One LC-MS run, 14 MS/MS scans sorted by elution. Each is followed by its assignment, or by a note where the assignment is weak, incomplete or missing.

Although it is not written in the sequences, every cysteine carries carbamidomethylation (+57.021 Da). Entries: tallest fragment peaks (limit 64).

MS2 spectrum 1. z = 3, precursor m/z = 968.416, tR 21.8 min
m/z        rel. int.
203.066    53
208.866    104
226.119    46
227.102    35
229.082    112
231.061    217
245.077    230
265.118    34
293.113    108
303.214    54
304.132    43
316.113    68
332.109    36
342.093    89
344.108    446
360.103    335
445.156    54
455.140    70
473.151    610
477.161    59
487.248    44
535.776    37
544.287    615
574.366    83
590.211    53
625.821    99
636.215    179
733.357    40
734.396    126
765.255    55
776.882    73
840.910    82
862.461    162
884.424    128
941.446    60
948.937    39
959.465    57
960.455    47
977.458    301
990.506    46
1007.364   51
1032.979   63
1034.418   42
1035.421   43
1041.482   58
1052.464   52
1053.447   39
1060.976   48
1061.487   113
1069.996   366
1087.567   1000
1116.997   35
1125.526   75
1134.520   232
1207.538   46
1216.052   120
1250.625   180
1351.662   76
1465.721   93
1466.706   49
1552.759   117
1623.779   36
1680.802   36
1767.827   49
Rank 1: (+42.01)-ADDEYEGQGESGASNTYPQQCSALRK
Confidence: secure, 99%
Close rivals: none
Labelled peaks:
- internal DD-CO, 203.066
- internal PQ, 226.119
- b(2), 229.082
- internal DD, 231.061
- internal DE, 245.077
- internal TY, 265.118
- internal EY, 293.113
- y(2), 303.214
- a(3), 316.113
- internal DDE-H2O, 342.093
- b(3), 344.108
- internal DDE, 360.103
- a(4), 445.156
- b(4)-H2O, 455.140
- b(4), 473.151
- y(8)-NH3 2+, 487.248
- y(9)-NH3 2+, 535.776
- y(9) 2+, 544.287
- y(5), 574.366
- y(10) 2+, 625.821
- b(5), 636.215
- y(12) 2+, 733.357
- y(6), 734.396
- b(6), 765.255
- y(13) 2+, 776.882
- y(15) 2+, 840.910
- y(7), 862.461
- y(16) 2+, 884.424
- y(17) 2+, 948.937
- y(18) 2+, 977.458
- y(8), 990.506
- b(9), 1007.364
- y(19)-NH3 2+, 1032.979
- y(19) 2+, 1041.482
- y(20)-NH3 2+, 1061.487
- y(20) 2+, 1069.996
- y(9), 1087.567
- y(21)-H2O 2+, 1125.526
- y(21) 2+, 1134.520
- y(22)-NH3 2+, 1207.538
- y(22) 2+, 1216.052
- y(10), 1250.625
- y(11), 1351.662
- y(12), 1465.721
- y(13), 1552.759
- y(14), 1623.779
- y(15), 1680.802
- y(16), 1767.827

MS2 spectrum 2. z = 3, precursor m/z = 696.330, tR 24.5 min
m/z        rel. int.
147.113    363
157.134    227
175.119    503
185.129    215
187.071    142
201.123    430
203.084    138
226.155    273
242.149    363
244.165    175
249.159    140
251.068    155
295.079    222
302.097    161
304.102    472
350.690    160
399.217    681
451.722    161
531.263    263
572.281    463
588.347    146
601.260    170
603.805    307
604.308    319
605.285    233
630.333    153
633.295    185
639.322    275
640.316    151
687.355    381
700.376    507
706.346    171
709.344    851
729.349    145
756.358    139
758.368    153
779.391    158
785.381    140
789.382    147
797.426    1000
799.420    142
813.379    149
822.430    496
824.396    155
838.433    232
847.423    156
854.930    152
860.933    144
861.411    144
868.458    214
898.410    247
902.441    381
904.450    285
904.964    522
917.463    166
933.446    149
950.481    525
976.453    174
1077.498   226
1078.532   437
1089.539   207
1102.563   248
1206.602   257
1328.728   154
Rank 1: M(+15.99)M(+15.99)SPIQHFNTAPPVGSANR
Confidence: probable, 90%
Close rivals: none
Labelled peaks:
- y(1), 175.119
- b(2), 295.079
- y(7) 2+, 350.690
- y(8) 2+, 399.217
- b(10)-H2O 2+, 601.260
- y(7), 700.376
- y(8), 797.426
- y(9), 868.458

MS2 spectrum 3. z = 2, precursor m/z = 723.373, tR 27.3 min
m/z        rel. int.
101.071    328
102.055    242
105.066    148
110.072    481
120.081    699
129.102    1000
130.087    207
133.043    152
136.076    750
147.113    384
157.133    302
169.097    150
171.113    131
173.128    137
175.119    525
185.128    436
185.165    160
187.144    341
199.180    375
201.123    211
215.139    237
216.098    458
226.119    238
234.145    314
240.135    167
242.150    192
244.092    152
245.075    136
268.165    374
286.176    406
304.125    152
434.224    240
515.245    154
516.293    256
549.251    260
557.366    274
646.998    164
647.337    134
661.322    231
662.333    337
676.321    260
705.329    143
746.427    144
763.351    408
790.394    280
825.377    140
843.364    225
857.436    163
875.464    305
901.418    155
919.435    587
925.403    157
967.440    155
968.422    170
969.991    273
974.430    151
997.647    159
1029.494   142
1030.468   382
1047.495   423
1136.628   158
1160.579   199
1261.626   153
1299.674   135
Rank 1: LATLQEQLDAESK
Confidence: probable, 90%
Close rivals: none
Labelled peaks:
- imm. Q, 101.071
- imm. E, 102.055
- y(1)-H2O, 129.102
- y(1)-NH3, 130.087
- y(1), 147.113
- a(2), 157.133
- b(2), 185.128
- y(2), 234.145
- b(3)-H2O, 268.165
- b(3), 286.176
- y(4), 434.224
- y(9)-H2O 2+, 515.245
- y(5), 549.251
- y(6), 662.333
- y(7), 790.394
- y(8)-H2O, 901.418
- y(8), 919.435
- y(9)-NH3, 1030.468
- y(9), 1047.495
- y(10), 1160.579
- y(11), 1261.626

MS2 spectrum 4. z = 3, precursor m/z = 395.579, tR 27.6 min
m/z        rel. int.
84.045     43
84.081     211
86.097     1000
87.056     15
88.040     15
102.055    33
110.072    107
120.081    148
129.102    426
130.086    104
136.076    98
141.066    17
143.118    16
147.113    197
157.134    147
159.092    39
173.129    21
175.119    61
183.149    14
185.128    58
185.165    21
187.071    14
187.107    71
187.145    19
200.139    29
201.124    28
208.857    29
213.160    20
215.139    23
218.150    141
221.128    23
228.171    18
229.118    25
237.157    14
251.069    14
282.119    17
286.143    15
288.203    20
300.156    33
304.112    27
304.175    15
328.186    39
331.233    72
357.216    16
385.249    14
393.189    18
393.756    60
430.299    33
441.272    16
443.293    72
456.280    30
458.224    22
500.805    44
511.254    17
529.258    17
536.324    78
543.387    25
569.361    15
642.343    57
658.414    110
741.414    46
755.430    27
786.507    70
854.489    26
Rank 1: LADVKDIVIAK
Confidence: secure, 99%
Close rivals: none
Labelled peaks:
- imm. K-NH3, 84.081
- imm. L/I, 86.097
- imm. D, 88.040
- y(1)-H2O, 129.102
- y(1)-NH3, 130.086
- y(1), 147.113
- a(2), 157.134
- b(2), 185.128
- internal IV-CO, 185.165
- internal AD, 187.071
- y(2)-H2O, 200.139
- y(2)-NH3, 201.124
- internal IV, 213.160
- y(2), 218.150
- internal VK, 228.171
- internal DI, 229.118
- b(3), 300.156
- internal DIV, 328.186
- y(3), 331.233
- internal KDI, 357.216
- y(7)-NH3 2+, 385.249
- y(7) 2+, 393.756
- y(4), 430.299
- internal DIVI, 441.272
- y(8) 2+, 443.293
- internal VKDI, 456.280
- internal DVKD, 458.224
- y(9) 2+, 500.805
- y(10) 2+, 536.324
- y(5), 543.387
- b(6), 642.343
- y(6), 658.414
- b(7), 755.430
- y(7), 786.507
- b(8), 854.489

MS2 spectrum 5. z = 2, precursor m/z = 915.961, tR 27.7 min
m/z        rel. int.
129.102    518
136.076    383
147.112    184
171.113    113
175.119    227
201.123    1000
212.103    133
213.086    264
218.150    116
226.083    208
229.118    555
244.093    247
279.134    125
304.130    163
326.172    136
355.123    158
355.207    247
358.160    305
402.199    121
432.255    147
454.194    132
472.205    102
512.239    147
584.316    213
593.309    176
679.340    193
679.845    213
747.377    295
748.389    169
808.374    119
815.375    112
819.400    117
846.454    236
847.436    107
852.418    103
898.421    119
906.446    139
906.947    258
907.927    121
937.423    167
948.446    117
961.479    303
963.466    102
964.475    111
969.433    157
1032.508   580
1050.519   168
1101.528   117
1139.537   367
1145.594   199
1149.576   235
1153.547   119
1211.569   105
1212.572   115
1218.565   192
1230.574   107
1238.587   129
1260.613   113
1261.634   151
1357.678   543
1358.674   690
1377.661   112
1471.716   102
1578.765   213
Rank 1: VAGIDHVGLGSDYDGVTR
Confidence: probable, 90%
Close rivals: none
Labelled peaks:
- imm. Y, 136.076
- b(2), 171.113
- y(1), 175.119
- y(4), 432.255
- b(6), 593.309
- y(13)-H2O 2+, 679.340
- y(13)-H2O 2+ 13C, 679.845
- p-H2O 2+, 906.947
- y(9), 969.433
- y(11), 1139.537
- y(12), 1238.587

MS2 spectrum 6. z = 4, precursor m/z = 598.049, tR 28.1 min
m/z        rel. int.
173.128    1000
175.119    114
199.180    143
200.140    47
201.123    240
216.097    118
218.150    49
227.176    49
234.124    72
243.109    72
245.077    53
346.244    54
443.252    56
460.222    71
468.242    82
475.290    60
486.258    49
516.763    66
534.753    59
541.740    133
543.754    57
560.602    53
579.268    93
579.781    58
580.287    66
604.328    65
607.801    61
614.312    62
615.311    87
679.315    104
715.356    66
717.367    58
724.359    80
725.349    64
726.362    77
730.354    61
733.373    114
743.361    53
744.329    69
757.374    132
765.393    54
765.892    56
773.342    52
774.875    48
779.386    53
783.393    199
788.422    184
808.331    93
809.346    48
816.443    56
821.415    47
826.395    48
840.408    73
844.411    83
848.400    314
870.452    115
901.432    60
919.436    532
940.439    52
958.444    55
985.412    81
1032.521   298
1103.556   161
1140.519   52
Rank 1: SLEDKLQETNQALADEEEKAK
Confidence: secure, 99%
Close rivals: none
Labelled peaks:
- a(2), 173.128
- y(2)-H2O, 200.140
- b(2), 201.123
- internal TN, 216.097
- y(2), 218.150
- internal NQ, 243.109
- internal ED, 245.077
- y(3), 346.244
- y(8) 2+, 460.222
- y(4), 475.290
- internal LEDK, 486.258
- y(9) 2+, 516.763
- b(10) 2+, 579.781
- b(10) 2+ 13C, 580.287
- y(5), 604.328
- y(11)-NH3 2+, 607.801
- y(6)-H2O, 715.356
- y(19) 3+, 730.354
- y(6), 733.373
- y(7), 848.400
- y(8)-H2O, 901.432
- y(8), 919.436
- y(9), 1032.521
- y(10), 1103.556

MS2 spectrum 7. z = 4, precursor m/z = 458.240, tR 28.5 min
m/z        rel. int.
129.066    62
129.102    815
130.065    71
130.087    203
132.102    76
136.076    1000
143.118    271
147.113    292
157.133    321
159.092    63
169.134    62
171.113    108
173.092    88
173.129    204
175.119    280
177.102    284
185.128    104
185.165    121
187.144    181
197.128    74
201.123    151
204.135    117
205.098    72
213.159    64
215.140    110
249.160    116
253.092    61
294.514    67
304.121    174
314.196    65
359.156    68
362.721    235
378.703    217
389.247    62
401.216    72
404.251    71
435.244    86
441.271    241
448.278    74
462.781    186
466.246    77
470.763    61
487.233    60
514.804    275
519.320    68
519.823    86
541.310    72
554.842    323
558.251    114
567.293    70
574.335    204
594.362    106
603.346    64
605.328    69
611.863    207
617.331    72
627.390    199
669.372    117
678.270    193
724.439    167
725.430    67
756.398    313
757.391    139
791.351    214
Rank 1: LYSAYHFSHPPLIER
Confidence: uncertain, 60%
Close rivals: none
Labelled peaks:
- imm. Y, 136.076
- y(1), 175.119
- a(2), 249.160
- y(5) 2+, 314.196
- y(6) 2+, 362.721
- y(8)-NH3 2+, 466.246
- y(5), 627.390
- y(6), 724.439

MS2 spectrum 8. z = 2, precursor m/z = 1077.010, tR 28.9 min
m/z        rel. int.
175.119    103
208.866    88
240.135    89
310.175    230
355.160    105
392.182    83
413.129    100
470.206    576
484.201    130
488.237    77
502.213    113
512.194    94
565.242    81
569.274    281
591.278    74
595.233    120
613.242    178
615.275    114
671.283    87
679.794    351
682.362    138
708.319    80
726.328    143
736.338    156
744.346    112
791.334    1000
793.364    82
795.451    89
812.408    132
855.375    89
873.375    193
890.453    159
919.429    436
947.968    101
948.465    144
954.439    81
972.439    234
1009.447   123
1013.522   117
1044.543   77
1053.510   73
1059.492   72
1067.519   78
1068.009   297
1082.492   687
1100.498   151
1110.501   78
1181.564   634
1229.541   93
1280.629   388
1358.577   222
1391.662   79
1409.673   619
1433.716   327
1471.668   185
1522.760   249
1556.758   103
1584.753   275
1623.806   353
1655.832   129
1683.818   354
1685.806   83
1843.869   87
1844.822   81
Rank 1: SQERENEVQEELLVCYK
Confidence: secure, 99%
Close rivals: none
Labelled peaks:
- y(2), 310.175
- y(3), 470.206
- y(4), 569.274
- b(10) 2+, 615.275
- b(11)-NH3 2+, 671.283
- b(11) 2+, 679.794
- y(5), 682.362
- b(6)-H2O, 726.328
- b(12) 2+, 736.338
- y(6), 795.451
- b(7), 873.375
- b(8)-H2O, 954.439
- b(8), 972.439
- p-H2O 2+, 1068.009
- b(9)-H2O, 1082.492
- b(9), 1100.498
- b(10), 1229.541
- b(11), 1358.577
- b(12), 1471.668
- a(13), 1556.758
- b(13), 1584.753
- a(14), 1655.832
- b(14), 1683.818
- b(15), 1843.869

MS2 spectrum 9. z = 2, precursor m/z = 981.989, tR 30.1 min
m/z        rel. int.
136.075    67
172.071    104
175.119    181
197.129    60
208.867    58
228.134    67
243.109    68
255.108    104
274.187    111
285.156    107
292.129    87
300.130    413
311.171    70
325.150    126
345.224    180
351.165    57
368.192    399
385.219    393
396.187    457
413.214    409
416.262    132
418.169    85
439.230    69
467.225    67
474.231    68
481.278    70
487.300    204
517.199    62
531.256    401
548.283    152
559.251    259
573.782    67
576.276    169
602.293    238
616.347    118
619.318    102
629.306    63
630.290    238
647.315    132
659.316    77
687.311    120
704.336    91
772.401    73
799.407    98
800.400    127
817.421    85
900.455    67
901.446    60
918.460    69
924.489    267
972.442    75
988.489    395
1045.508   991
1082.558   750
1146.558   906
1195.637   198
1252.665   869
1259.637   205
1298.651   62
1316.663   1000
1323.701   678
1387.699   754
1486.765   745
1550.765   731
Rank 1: RSPEFSLNGNRQESSVR
Confidence: probable, 90%
Close rivals: none
Labelled peaks:
- y(1), 175.119
- y(2), 274.187
- y(10) 2+, 573.782
- b(6)-NH3, 687.311
- b(6), 704.336
- b(7)-H2O, 799.407
- b(7)-NH3, 800.400
- b(7), 817.421
- b(9), 988.489
- y(10), 1146.558
- y(11), 1259.637

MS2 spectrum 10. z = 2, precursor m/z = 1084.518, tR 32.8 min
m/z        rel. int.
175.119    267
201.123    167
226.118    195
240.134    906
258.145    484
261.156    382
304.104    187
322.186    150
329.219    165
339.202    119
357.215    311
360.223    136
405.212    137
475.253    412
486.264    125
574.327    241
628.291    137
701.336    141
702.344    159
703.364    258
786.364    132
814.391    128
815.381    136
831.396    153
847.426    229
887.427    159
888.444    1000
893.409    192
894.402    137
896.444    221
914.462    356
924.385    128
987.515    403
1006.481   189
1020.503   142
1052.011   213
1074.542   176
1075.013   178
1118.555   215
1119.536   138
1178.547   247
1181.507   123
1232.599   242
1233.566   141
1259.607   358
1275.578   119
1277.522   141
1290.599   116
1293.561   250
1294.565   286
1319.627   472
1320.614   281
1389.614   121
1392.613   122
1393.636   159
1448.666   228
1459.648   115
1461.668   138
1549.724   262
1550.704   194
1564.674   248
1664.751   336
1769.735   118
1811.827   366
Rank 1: GTVVFDTESNMVGQEVDVNK
Confidence: probable, 90%
Close rivals: none
Labelled peaks:
- internal TV, 201.123
- b(3)-H2O, 240.134
- b(3), 258.145
- y(2), 261.156
- a(4), 329.219
- b(4)-H2O, 339.202
- b(4), 357.215
- y(3), 360.223
- y(4), 475.253
- y(5), 574.327
- b(7)-H2O, 702.344
- y(6), 703.364
- y(7)-NH3, 814.391
- b(8)-H2O, 831.396
- y(8), 888.444
- y(9), 987.515
- y(10), 1118.555
- b(11), 1181.507
- y(11), 1232.599
- y(12), 1319.627
- y(13), 1448.666
- y(14), 1549.724
- y(15), 1664.751
- y(16), 1811.827

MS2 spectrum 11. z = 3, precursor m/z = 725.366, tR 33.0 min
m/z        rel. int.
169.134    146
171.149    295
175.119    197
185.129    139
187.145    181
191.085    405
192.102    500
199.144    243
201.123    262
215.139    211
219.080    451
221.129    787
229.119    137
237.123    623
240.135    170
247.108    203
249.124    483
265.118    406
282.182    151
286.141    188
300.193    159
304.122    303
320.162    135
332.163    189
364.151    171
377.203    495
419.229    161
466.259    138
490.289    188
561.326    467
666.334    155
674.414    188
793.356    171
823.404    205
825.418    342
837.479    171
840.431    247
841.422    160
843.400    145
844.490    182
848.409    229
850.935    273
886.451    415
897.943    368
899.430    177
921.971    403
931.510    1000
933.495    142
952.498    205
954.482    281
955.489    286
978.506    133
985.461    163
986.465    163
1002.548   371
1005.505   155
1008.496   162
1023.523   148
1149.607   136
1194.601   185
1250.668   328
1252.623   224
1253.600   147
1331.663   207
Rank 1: SMIAAGAAAVHFEDQLASEKK
Confidence: probable, 90%
Close rivals: none
Labelled peaks:
- a(2), 191.085
- b(2), 219.080
- b(3), 332.163
- y(11) 2+, 666.334
- y(16) 2+, 850.935
- y(17) 2+, 886.451
- y(18) 2+, 921.971
- y(19) 2+, 978.506
- y(10), 1194.601
- y(11), 1331.663

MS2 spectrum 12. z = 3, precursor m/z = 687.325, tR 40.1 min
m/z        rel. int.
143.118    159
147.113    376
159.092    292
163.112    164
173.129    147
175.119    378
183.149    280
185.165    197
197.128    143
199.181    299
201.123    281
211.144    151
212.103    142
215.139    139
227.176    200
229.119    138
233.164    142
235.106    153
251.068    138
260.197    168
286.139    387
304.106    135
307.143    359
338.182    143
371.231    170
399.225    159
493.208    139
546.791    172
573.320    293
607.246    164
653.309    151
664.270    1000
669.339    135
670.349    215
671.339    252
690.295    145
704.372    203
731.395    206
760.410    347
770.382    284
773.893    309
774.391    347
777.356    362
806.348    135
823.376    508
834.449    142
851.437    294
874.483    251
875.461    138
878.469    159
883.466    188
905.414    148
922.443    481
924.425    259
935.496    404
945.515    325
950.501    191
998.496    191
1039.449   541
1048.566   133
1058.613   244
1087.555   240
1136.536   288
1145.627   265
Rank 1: GNFKDFNVVDFLGNGECK
Confidence: secure, 99%
Close rivals: none
Labelled peaks:
- y(1), 147.113
- y(2), 307.143
- y(4), 493.208
- y(5), 607.246
- y(6), 664.270
- y(7), 777.356
- b(7)-NH3, 806.348
- b(7), 823.376
- b(8)-NH3, 905.414
- b(8), 922.443
- y(8), 924.425
- y(9), 1039.449
- b(10), 1136.536

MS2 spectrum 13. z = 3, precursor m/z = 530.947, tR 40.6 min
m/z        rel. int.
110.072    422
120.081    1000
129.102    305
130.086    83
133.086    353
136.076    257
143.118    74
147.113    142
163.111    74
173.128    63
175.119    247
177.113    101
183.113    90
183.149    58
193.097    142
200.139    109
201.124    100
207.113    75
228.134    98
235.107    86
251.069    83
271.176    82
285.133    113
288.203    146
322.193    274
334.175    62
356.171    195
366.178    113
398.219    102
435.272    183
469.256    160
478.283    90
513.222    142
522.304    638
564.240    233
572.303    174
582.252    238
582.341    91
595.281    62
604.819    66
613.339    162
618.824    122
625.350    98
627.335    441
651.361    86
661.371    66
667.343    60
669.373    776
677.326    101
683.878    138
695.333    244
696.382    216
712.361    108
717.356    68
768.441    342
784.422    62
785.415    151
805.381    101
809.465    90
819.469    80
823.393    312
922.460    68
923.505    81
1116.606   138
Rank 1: EVHTDLQVFSFIR
Confidence: secure, 99%
Close rivals: none
Labelled peaks:
- imm. H, 110.072
- imm. F, 120.081
- y(1), 175.119
- internal QV-CO, 200.139
- a(2), 201.124
- internal FS-CO, 207.113
- internal QV, 228.134
- internal FS, 235.107
- y(2)-NH3, 271.176
- y(2), 288.203
- internal VFS, 334.175
- b(3), 366.178
- y(3), 435.272
- y(4), 522.304
- b(5)-H2O, 564.240
- b(5), 582.252
- y(10)-NH3 2+, 604.819
- y(10) 2+, 613.339
- y(5)-H2O, 651.361
- a(6), 667.343
- y(5), 669.373
- b(6)-H2O, 677.326
- b(6), 695.333
- y(6), 768.441
- b(7)-H2O, 805.381
- b(7), 823.393
- b(8), 922.460

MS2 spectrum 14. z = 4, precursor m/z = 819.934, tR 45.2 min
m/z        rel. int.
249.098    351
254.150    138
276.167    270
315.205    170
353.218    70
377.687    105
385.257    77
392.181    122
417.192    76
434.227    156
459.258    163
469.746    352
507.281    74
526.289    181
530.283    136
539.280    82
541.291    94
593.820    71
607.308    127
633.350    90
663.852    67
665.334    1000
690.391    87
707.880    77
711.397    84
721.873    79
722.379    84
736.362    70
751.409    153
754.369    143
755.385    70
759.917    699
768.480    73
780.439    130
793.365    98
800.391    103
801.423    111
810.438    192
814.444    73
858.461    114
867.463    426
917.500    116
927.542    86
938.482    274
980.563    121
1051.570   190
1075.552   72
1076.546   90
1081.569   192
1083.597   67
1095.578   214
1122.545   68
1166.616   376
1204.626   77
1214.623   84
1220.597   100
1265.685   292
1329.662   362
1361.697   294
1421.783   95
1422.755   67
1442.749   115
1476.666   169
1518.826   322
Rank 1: GVVGQADLMKCLATKHQSSLTIATVYDLTR
Confidence: uncertain, 60%
Close rivals: none
Labelled peaks:
- y(2), 276.167
- internal YDL, 392.181
- y(7) 2+, 434.227
- y(8) 2+, 469.746
- y(9) 2+, 526.289
- y(11) 2+, 633.350
- b(8)-H2O, 722.379
- y(7), 867.463
- y(8), 938.482
- y(9), 1051.570
- y(11), 1265.685
- y(13)-NH3, 1422.755

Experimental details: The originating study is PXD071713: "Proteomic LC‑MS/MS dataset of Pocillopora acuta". Origin (species): Pocillopora acuta. The sample: material: whole larvae (pool of 10); time: stage 4 settler. The protease here was trypsin. MS instrument: Q Exactive HF | fragmentation: HCD.